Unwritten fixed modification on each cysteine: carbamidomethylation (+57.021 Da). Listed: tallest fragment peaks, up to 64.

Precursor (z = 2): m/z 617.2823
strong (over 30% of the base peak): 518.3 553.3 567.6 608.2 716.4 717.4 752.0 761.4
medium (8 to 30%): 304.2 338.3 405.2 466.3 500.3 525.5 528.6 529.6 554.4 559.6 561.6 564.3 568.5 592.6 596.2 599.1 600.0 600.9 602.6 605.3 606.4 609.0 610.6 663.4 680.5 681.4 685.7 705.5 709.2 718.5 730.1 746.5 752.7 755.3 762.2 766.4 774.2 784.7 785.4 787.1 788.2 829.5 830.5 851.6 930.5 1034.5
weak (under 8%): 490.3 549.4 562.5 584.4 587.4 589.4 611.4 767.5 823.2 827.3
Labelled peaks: {"716.4": "y5", "608.2": "parent-H2O²⁺", "553.3": "y4", "518.3": "b5", "717.4": "y5 M+1", "681.4": "b6", "829.5": "y6", "500.3": "b5-H2O", "405.2": "b4", "930.5": "y7", "304.2": "b3", "663.4": "b6-H2O", "466.3": "y3", "338.3": "y2", "554.4": "y4 M+1", "830.5": "y6 M+1", "490.3": "a5"}
Candidate peptides:
1. MGDTLYSQYR (confidence 99%)
Modifications: none | Theoretical neutral mass: 1232.5496 Da | Intensity explained: 40% | From protein: Embigin (Emb, O88775) | Measured neutral mass: 1232.550 Da | Order not shown by the fragments: M1-D3, Y9-R10

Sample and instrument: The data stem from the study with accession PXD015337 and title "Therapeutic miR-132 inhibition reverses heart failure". Derived from Rattus norvegicus. Sample details: material: neonatal rat cardiomyocytes, membrane protein fraction. For digestion, trypsin was used. MS instrument: Orbitrap Fusion Lumos. Fragment masses are of low resolution, good to about 0.5 m/z.